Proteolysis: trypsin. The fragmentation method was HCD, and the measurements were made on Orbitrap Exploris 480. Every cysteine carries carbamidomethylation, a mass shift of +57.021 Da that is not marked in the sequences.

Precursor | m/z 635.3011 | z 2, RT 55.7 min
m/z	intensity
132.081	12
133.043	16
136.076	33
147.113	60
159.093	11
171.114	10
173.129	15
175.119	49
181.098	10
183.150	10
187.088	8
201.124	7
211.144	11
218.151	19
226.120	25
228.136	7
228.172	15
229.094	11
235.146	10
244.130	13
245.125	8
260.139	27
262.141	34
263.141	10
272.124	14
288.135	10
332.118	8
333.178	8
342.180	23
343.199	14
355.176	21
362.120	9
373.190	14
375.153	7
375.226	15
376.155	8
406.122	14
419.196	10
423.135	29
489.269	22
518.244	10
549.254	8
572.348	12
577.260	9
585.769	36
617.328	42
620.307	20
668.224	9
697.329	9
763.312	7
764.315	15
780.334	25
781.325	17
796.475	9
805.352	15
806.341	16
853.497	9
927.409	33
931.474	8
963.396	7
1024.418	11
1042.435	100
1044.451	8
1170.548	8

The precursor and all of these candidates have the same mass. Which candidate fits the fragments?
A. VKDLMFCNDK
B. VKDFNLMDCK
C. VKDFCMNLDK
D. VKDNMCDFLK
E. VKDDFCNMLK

Answer: C

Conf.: confident, 99%
Fragment matches: Imm-C(cam) at 133.043, y1+ at 147.113, b2-NH3+ at 211.144, int(NL) at 228.136, b2+ at 228.172, y2-H2O+ at 244.130, y2+ at 262.141, b3+ at 343.199, y3+ at 375.226, int(CMN) at 406.122, int(DFC) at 423.135, y4+ at 489.269, y9-NH3++ at 577.260, y9++ at 585.769, y5+ at 620.307, b6-NH3+ at 764.315, y6+ at 780.334, y7+ at 927.409, y8-H2O+ at 1024.418, y8+ at 1042.435